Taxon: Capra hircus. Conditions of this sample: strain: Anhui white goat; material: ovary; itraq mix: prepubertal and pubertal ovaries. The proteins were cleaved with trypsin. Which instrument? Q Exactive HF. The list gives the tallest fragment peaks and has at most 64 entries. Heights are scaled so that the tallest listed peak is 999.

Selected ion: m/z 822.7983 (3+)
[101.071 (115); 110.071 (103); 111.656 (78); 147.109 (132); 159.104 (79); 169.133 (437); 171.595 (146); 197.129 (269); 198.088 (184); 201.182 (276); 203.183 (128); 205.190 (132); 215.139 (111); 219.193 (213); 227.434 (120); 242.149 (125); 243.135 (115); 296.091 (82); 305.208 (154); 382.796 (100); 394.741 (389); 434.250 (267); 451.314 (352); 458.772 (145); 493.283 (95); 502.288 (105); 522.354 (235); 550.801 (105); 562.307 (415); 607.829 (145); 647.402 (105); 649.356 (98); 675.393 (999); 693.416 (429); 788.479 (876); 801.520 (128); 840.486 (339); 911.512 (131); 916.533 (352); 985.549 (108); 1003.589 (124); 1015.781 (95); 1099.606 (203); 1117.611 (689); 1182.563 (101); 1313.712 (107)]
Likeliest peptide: [iTRAQ8plex]-EQLLQSNPVLEAFGNAK[iTRAQ8plex]
Match confidence: 0.99
Mass error: -0.4 ppm
Matched intensity: 67%
Bond coverage: 13 of 16
Precursor neutral mass: 2465.373 Da
Stretches of unproven order: P8-V9, L10-E11, G14-N15
Fragment ions: {"immonium Q": 101.071, "int(PV-CO)": 169.133, "int(PV)": 197.129, "int(QL)": 242.149, "tag ion": 305.208, "b1": 434.250, "y1": 451.314, "y2": 522.354, "b2": 562.307, "a3": 647.402, "b3": 675.393, "y4": 693.416, "b4": 788.479, "y5": 840.486, "y6": 911.512, "b5": 916.533, "b6-H2O": 985.549, "b6": 1003.589, "b7-H2O": 1099.606, "b7": 1117.611, "b9": 1313.712}